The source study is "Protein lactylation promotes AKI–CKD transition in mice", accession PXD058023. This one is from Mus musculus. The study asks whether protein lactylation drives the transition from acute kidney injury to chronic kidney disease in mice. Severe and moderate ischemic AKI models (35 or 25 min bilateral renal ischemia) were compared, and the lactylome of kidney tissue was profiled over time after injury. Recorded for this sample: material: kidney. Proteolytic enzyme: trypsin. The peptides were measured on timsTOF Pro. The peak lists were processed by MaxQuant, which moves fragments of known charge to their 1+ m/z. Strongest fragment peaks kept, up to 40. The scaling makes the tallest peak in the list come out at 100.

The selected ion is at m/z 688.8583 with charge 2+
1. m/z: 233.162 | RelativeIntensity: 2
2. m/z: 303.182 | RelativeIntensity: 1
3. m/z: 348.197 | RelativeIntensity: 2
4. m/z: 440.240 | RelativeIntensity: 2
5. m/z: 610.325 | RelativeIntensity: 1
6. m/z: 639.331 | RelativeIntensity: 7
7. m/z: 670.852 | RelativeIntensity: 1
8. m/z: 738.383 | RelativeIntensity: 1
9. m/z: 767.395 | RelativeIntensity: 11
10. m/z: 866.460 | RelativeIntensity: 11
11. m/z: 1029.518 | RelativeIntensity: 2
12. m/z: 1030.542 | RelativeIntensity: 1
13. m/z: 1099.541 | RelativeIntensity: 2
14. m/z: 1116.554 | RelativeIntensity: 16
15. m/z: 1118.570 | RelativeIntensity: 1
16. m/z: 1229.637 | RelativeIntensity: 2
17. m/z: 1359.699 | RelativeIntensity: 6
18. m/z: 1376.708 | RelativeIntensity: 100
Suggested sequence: FLSYVQAQHQR
Confidence in the match: 99%
Competing matches: nothing close
Formula: C62H93N19O17 | Calculated mass: 1375.6997 Da | Cleavages seen: 8 of 10 | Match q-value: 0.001 | From protein: 2-methoxy-6-polyprenyl-1,4-benzoquinol methylase, mitochondrial (Coq5, Q9CXI0) | Location: 124-134 | Protein's organism: Mus musculus | Order taken from the database: A7-Q8, Q10-R11
Annotated peaks:
* 303.182 = y2
* 440.240 = y3
* 639.331 = y5
* 767.395 = y6
* 866.460 = y7
* 1029.518 = y8
* 1116.554 = y9
* 1229.637 = y10
* 348.197 = b3
* 610.325 = b5
* 738.383 = b6
* 1099.541 = y9-NH3
* 233.162 = a2
* 1376.708 = parent